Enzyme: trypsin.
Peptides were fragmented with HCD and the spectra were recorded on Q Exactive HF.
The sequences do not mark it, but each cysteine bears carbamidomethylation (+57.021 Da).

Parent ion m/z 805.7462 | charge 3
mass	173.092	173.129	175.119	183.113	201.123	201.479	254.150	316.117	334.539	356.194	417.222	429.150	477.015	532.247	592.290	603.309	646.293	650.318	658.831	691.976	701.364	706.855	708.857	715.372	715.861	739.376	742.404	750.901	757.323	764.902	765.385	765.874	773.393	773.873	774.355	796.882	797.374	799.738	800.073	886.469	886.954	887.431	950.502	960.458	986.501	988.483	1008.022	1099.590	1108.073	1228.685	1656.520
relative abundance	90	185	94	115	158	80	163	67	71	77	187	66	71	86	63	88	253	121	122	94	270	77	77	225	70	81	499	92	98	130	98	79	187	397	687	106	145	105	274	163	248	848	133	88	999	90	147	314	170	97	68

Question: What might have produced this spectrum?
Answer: VTAEDKGTGSKNQIVIQNDQNR
P(correct): 99%
Runners-up: none

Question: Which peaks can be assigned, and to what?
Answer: 173.092 = int TA, 173.129 = a2, 175.119 = y1, 183.113 = b2-H2O, 201.123 = b2, 254.150 = b3-H2O, 316.117 = int AED, 356.194 = int NQI, 417.222 = y3, 532.247 = y4, 646.293 = y5, 650.318 = b13-NH3^2+, 658.831 = b13^2+, 706.855 = b14-NH3^2+, 715.372 = b14^2+, 757.323 = y6-NH3, 764.902 = b15^2+, 774.355 = y6, 799.738 = parent-H2O^3+, 800.073 = parent-NH3^3+, 886.469 = y16^2+, 887.431 = y7, 950.502 = y17^2+, 986.501 = y8, 1008.022 = y18^2+, 1099.590 = y9, 1108.073 = y20^2+

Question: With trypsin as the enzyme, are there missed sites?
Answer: 2, namely after K6 and K11.

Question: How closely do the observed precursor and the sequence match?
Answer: The deviation from the calculated m/z of 805.7456 is +0.7 ppm.